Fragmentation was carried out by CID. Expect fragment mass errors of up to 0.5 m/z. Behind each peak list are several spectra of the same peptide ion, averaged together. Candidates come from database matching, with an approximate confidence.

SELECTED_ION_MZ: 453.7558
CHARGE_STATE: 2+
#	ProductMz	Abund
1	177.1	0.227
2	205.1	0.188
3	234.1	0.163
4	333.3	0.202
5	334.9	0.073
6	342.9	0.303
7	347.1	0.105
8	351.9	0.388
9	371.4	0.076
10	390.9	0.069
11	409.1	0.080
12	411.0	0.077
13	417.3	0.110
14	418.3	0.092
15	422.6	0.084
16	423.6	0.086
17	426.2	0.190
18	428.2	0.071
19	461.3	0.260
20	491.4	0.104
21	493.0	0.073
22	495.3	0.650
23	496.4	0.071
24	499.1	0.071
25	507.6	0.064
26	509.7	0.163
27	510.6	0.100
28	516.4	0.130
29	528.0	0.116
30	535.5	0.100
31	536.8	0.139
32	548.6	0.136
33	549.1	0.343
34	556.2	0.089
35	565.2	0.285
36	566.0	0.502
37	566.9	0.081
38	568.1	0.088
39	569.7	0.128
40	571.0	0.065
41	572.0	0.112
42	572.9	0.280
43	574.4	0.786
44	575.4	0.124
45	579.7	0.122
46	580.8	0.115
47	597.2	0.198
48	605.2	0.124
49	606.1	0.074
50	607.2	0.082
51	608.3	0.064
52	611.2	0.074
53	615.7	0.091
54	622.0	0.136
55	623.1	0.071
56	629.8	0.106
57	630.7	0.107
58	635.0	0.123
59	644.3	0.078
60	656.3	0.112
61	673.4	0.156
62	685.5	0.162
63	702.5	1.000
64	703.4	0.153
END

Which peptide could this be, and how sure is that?
GFQLNLSK (prob. 0.99)

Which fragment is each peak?
702.5 y6, 574.4 y5, 351.9 y6++, 342.9 y6-H2O++, 461.3 y4, 177.1 a2, 333.3 b3, 205.1 b2, 234.1 y2, 673.4 b6, 703.4 y6 isotope, 575.4 y5 isotope, 428.2 b4-H2O

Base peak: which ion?
The peak at m/z 702.5 is assigned to y6, which represents the last 6 residues (QLNLSK), charge 1+.

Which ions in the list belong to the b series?
b2, b3 and b6.